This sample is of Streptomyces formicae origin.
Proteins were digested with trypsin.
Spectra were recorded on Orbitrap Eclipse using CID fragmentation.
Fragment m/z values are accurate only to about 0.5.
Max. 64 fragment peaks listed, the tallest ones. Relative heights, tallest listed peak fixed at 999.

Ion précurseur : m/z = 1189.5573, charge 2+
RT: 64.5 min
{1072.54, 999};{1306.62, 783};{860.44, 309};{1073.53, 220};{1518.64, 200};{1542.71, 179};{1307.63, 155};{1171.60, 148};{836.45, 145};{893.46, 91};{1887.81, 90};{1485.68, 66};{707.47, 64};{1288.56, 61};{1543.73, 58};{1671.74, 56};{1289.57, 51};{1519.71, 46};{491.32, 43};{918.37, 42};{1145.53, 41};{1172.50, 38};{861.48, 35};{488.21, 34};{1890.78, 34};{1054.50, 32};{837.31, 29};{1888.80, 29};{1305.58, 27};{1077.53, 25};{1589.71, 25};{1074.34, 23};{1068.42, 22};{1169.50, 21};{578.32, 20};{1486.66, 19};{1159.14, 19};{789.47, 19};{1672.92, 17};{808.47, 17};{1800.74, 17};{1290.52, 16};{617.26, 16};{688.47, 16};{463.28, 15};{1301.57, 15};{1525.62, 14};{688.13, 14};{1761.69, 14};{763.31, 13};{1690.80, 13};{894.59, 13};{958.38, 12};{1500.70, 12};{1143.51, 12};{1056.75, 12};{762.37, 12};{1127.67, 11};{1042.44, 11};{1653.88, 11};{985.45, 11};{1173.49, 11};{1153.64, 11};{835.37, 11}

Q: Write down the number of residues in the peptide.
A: A total of 19 residues.

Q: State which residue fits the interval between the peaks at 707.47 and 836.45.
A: The step is 128.98; glutamate (E) has residue mass 129.04 and matches it.

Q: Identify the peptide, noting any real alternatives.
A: (+304.21)-WSEEGPSNDPDATAEAIER
Confidence in the match: 99%

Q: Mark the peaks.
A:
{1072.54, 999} y10;{1306.62, 783} b9;{860.44, 309} y8;{1073.53, 220} y10 13C;{1518.64, 200} b11;{1542.71, 179} y15;{1307.63, 155} b9 13C;{1171.60, 148} ?;{836.45, 145} b4;{893.46, 91} b5;{1887.81, 90} y18;{1485.68, 66} y14;{707.47, 64} b3;{1288.56, 61} b9-H2O;{1543.73, 58} y15 13C;{1671.74, 56} y16;{1289.57, 51} ?;{1519.71, 46} b11 13C;{491.32, 43} b1;{918.37, 42} ?;{1145.53, 41} ?;{1172.50, 38} ?;{861.48, 35} y8 13C;{488.21, 34} ?;{1890.78, 34} b15;{1054.50, 32} y10-H2O;{837.31, 29} b4 13C;{1888.80, 29} y18 13C;{1305.58, 27} ?;{1077.53, 25} b7;{1589.71, 25} b12;{1074.34, 23} ?;{1068.42, 22} ?;{1169.50, 21} y11-H2O;{578.32, 20} ?;{1486.66, 19} y14 13C;{1159.14, 19} ?;{789.47, 19} ?;{1672.92, 17} y16 13C;{808.47, 17} ?;{1800.74, 17} ?;{1290.52, 16} ?;{617.26, 16} ?;{688.47, 16} ?;{463.28, 15} ?;{1301.57, 15} ?;{1525.62, 14} ?;{688.13, 14} ?;{1761.69, 14} ?;{763.31, 13} ?;{1690.80, 13} b13;{894.59, 13} b5 13C;{958.38, 12} ?;{1500.70, 12} b11-H2O;{1143.51, 12} ?;{1056.75, 12} ?;{762.37, 12} ?;{1127.67, 11} ?;{1042.44, 11} ?;{1653.88, 11} ?;{985.45, 11} ?;{1173.49, 11} ?;{1153.64, 11} ?;{835.37, 11} ?

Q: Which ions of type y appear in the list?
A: y8, y10, y14, y15, y16 and y18.

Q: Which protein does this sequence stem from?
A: GCN5-related N-acetyltransferase (KY5_0975, A0A291Q398), residues 34 to 52.

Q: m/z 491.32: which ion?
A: The peak at m/z 491.32 is assigned to b1, which represents the first residue (W), charge 1+.

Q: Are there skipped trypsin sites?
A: No site was missed.